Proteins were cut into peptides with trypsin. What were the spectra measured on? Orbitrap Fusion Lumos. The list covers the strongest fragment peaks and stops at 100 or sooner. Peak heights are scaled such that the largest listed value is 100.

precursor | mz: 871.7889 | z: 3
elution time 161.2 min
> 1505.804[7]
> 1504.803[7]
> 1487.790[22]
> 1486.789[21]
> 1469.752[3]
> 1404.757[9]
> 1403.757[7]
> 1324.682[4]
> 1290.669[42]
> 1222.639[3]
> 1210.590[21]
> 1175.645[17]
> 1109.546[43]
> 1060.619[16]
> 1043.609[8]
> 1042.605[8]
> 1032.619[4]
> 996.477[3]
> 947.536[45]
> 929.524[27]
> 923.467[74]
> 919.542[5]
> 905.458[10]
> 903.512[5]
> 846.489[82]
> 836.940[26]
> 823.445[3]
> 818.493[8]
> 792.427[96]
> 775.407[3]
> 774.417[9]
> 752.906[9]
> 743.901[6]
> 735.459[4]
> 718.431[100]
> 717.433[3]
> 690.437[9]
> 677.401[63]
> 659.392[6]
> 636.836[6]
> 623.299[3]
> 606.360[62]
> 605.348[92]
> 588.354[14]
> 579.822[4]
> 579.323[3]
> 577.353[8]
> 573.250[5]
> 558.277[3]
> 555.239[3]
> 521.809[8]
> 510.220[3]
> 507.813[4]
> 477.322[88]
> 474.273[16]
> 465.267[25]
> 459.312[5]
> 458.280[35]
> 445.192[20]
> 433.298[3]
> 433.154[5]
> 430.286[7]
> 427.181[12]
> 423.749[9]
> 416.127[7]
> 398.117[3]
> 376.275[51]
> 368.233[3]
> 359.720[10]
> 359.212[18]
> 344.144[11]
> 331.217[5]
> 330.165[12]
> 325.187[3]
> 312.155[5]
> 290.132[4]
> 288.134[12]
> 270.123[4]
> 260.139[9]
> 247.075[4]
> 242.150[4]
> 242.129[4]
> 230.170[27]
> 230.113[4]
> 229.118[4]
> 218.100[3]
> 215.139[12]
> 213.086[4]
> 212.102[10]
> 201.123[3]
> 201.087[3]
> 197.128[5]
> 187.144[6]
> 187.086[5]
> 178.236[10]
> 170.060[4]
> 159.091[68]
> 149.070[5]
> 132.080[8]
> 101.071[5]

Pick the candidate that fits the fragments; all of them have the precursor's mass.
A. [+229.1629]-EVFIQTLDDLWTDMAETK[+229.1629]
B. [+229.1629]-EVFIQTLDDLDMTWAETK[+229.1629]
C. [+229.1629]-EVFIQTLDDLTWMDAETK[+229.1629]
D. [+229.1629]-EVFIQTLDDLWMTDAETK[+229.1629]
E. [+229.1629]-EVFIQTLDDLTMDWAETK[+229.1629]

Answer: C
b and y ions that find a matching peak: 16 for A, 15 for B, 19 for C, 16 for D and 17 for E.

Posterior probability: 99%
Fragment ions: 101.071 -> Imm-Q, 159.091 -> Imm-W, 187.144 -> TL-CO internal, 197.128 -> TL-H2O internal, 201.087 -> AE internal, 201.123 -> LD-CO internal, 212.102 -> QT-H2O internal, 215.139 -> TL internal, 229.118 -> LD internal, 230.113 -> QT internal, 230.170 -> intact tag, 242.150 -> IQ internal, 247.075 -> MD internal, 260.139 -> TW-CO internal, 270.123 -> TW-H2O internal, 288.134 -> TW internal, 312.155 -> TLD-H2O internal, 330.165 -> TLD internal, 331.217 -> a1, 344.144 -> LDD internal, 359.212 -> b1, 376.275 -> y1, 430.286 -> a2, 433.154 -> WMD internal, 445.192 -> TLDD internal, 458.280 -> b2, 459.312 -> y2-H2O, 477.322 -> y2, 577.353 -> a3, 588.354 -> y3-H2O, 605.348 -> b3, 606.360 -> y3, 659.392 -> y4-H2O, 677.401 -> y4, 690.437 -> a4, 718.431 -> b4, 774.417 -> y5-H2O, 775.407 -> y5-NH3, 792.427 -> y5, 818.493 -> a5, 846.489 -> b5, 905.458 -> y6-H2O, 919.542 -> a6, 923.467 -> y6, 929.524 -> b6-H2O, 947.536 -> b6, 1032.619 -> a7, 1042.605 -> b7-H2O, 1043.609 -> b7-H2O isotope, 1060.619 -> b7, 1109.546 -> y7, 1175.645 -> b8, 1210.590 -> y8, 1290.669 -> b9, 1403.757 -> b10, 1404.757 -> b10 isotope, 1486.789 -> b11-H2O, 1487.790 -> b11-NH3, 1504.803 -> b11, 1505.804 -> b11 isotope